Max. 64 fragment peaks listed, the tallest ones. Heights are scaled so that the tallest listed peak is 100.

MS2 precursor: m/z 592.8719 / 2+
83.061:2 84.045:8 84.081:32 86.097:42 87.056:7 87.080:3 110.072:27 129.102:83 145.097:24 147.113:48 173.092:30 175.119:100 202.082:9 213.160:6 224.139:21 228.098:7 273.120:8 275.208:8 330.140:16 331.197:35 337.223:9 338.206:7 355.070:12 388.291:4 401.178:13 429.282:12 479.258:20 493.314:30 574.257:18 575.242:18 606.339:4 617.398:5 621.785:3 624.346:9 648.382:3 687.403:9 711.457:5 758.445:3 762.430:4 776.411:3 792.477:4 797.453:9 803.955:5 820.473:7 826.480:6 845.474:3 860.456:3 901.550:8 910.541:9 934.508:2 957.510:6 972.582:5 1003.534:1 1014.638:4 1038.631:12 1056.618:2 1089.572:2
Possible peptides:
1. VIDLRAELKK	very strong
PTMs: none
Mass error: +0.3 ppm
Intensity explained: 35%
Cleavages seen: 5 of 9
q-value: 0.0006
Peak labels: imm(E-H2O) 84.045, imm(K-NH3) 84.081, imm(L/I) 86.097, y1-H2O 129.102, y1 147.113, b2 213.160, y2 275.208, y3 388.291, y7++ 429.282, b7 797.453, b8 910.541, y8 972.582, b9 1038.631
Probably co-isolated: ATPRPTPVNSATAALPSK (3+), giving b2 173.092, y3 331.197, b6 624.346, y7 687.403, y8 758.445, b8 820.473, y9 845.474, b9 934.508

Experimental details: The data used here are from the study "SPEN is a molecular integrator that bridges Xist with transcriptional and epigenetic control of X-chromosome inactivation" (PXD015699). The material is from Mus musculus. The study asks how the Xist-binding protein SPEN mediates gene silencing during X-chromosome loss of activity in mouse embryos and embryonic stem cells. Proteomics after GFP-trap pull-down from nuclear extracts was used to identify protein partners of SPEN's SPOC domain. Digestion of the proteins employed trypsin. MS instrument: Q Exactive HF-X | fragmentation: HCD.